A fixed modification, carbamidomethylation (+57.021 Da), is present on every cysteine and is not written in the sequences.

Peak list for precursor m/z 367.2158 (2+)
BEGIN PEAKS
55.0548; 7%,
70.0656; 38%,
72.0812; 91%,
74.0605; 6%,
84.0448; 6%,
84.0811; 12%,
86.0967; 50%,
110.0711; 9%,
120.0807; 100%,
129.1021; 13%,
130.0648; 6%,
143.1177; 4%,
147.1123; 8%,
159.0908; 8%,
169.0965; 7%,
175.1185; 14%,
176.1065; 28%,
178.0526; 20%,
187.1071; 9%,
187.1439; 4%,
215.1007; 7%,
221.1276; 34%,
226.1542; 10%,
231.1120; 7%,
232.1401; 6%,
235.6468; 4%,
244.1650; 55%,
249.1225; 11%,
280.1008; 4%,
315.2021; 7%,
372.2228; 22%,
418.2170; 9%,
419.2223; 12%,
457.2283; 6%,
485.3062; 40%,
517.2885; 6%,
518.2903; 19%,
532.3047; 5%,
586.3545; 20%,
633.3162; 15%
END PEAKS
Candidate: FTLGAPK [near certain, 99%]
Calculated monoisotopic mass: 732.4170 Da
Precursor error: +0.0 ppm
Intensity explained: 59%
Protein match: Dipeptidyl-peptidase 4 (RAM_13660, A0A9R0U859)
Protein's organism: Amycolatopsis mediterranei
Precursor neutral mass: 732.417 Da
Residues whose order the peaks leave open: none
What each peak is: immonium P = 70.07, immonium T = 74.06, immonium K-NH3 = 84.08, immonium L/I = 86.10, immonium F = 120.08, y1-H2O = 129.10, y1 = 147.11, internal-AP = 169.10, a2 = 221.13, y2-H2O = 226.15, b2-H2O = 231.11, y2 = 244.17, b2 = 249.12, y3 = 315.20, y4 = 372.22, y5 = 485.31, y6 = 586.35

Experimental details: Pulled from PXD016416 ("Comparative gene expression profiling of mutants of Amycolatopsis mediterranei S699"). The biological material was derived from Amycolatopsis mediterranei S699. Sample conditions: material: cells. Proteins were digested with trypsin. Data were collected on Q Exactive.